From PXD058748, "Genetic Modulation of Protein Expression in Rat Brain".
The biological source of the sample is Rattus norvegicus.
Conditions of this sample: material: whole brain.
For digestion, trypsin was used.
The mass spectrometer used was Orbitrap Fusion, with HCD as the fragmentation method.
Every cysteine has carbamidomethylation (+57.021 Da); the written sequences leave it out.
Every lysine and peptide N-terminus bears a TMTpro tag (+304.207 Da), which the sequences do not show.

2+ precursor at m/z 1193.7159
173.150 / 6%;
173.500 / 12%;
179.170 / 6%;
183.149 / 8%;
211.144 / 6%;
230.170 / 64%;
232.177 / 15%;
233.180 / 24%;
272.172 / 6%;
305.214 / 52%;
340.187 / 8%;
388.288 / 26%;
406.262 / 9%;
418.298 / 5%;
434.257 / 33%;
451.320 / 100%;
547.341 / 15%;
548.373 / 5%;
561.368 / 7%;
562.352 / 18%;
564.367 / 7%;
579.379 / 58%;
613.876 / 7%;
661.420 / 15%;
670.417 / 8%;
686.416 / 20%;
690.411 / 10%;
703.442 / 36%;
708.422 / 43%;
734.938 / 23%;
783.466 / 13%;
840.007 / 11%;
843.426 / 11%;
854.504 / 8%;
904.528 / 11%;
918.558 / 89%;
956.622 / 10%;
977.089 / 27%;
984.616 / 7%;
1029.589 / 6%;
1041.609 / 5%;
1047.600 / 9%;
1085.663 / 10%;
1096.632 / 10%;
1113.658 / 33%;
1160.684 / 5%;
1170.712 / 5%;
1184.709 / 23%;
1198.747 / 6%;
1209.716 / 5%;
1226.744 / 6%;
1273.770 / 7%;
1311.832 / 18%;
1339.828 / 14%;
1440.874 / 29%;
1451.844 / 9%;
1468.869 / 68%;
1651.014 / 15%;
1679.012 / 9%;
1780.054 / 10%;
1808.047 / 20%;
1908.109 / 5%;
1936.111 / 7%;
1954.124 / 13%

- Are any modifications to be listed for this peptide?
  No, nothing to report.

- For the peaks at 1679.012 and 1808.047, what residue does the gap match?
  The spacing comes out at 129.035. That corresponds to glutamate (E), residue mass 129.043.

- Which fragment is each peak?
  451.320 = y1, 918.558 = y5, 1468.869 = b10, 579.379 = y2, 305.214 = cleaved tag, 708.422 = y3, 703.442 = b3, 434.257 = b1, 1113.658 = b7, 1440.874 = a10, 977.089 = y14++, 734.938 = b10++, 1184.709 = precursor-H2O++, 1808.047 = b13, 686.416 = b3-NH3, 562.352 = y2-NH3, 1311.832 = a9, 1651.014 = a12, 547.341 = b2, 1339.828 = b9, 783.466 = b11++, 840.007 = b12++, 904.528 = b13++, 1780.054 = a13, 1096.632 = b7-NH3, 956.622 = a6, 1085.663 = a7, 690.411 = y3-H2O, 406.262 = a1, 1451.844 = b10-NH3, 1679.012 = b12, 1047.600 = y6, 854.504 = b5-NH3, 340.187 = int LEP, 183.149 = int PI-CO, 670.417 = b9++, 613.876 = b8++, 1936.111 = b14, 1273.770 = y8, 561.368 = y2-H2O, 984.616 = b6, 1226.744 = b8, 1029.589 = y6-H2O, 211.144 = int PI, 1198.747 = a8, 1209.716 = b8-NH3, 1908.109 = a14, 1160.684 = y7

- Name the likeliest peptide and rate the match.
  EIRPALELLEPIEQK
Match confidence: 99%

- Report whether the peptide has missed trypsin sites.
  Missed sites: 0.

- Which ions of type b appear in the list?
  b1, b2, b3, b6, b7, b8, b9, b10, b11, b12, b13 and b14.

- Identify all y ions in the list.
  y1, y2, y3, y5, y6, y7, y8 and y14.